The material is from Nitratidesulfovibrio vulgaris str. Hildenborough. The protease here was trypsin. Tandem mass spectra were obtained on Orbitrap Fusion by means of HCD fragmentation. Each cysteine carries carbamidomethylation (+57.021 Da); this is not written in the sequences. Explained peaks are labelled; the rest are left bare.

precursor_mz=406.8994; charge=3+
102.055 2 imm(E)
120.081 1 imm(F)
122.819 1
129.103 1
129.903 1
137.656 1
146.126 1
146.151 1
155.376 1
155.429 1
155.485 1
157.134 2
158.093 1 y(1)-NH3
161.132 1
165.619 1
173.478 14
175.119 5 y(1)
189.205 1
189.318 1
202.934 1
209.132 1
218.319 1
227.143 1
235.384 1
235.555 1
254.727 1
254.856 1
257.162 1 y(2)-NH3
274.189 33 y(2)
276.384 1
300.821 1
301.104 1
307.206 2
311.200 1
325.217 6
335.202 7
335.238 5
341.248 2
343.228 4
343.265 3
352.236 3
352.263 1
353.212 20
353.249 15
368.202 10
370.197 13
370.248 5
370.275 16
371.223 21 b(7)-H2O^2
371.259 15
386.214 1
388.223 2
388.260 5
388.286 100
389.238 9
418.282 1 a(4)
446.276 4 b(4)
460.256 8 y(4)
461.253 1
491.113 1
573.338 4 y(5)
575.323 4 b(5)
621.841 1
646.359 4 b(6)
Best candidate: KAFVEALADVR
Chance of being right: 0.99
Modified residues: none
Elemental formula: C55H91N15O16
Calculated monoisotopic mass: 1217.6768 Da
Error: -0.4 ppm
Share of listed intensity explained: 23%
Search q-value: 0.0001
Observed mass: 1217.676 Da